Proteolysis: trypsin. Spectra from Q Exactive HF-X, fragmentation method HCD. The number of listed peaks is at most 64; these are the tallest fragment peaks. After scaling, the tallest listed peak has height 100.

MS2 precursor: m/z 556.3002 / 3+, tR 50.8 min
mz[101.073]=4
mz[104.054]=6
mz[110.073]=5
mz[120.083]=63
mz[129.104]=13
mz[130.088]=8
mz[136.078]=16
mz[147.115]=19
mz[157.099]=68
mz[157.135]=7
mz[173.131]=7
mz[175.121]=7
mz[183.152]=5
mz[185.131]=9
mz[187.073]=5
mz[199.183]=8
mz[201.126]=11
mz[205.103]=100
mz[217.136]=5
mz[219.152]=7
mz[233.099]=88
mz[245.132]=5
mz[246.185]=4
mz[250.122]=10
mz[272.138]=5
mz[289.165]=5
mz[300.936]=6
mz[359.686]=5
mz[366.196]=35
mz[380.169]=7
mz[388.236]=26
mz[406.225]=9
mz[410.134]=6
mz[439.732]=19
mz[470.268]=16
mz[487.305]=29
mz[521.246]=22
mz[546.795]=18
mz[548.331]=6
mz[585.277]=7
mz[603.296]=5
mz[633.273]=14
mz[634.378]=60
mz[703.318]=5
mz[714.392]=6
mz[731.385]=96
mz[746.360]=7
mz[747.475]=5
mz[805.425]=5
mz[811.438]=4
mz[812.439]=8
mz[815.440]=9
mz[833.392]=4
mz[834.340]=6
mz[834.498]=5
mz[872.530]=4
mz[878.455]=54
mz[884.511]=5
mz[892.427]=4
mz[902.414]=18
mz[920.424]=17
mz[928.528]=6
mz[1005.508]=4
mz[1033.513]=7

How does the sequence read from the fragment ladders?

The precursor is at m/z 556.3002, its charge is 3+, and its neutral mass is 1665.879 Da.

y series, read from the C-terminus, starting from water plus a proton (19.018):
y1 175.121: +156.103 = R
y2 289.165: +114.044 = N
y3 388.236: +99.071 = V
y4 487.305: +99.069 = V
y5 634.378: +147.073 = F
y7 834.498: +200.120 = a gap consistent with L/I + S, or T + V
Spacing between the final y ion and MH+: 832.39 = a gap, not read here

b-ion series, N-terminus onward, starting at 1.007 (a proton):
b? 633.273: +632.266 = a gap, not read here
b? 746.360: +113.087 = L/I
b? 833.392: +87.032 = S
b? 920.424: +87.032 = S
b? 1033.513: +113.089 = L/I

Combined: <632.266>LSSLFVVNR. These steps give only the mass of each gap. L = Leu or Ile.

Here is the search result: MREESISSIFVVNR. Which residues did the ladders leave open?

632.266: MREES, 632.259 by calculation
The peptide's calculated mass is 1665.851 Da.

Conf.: 99%
Peak annotations:
ion	m/z
imm M	104.054
imm F	120.083
y1+	175.121
y2-NH3+	272.138
y2+	289.165
y3+	388.236
y4+	487.305
b5+	633.273
y5+	634.378
b6+	746.360
b7+	833.392
y7+	834.498
a8+	892.427
b8-H2O+	902.414
b8+	920.424
b9+	1033.513
Looks chimeric with: TMFPLGGMEK [z=2] - y1+ 147.115, b2+ 233.099, b3+ 380.169, y5+ 521.246, y7+ 731.385, y8+ 878.455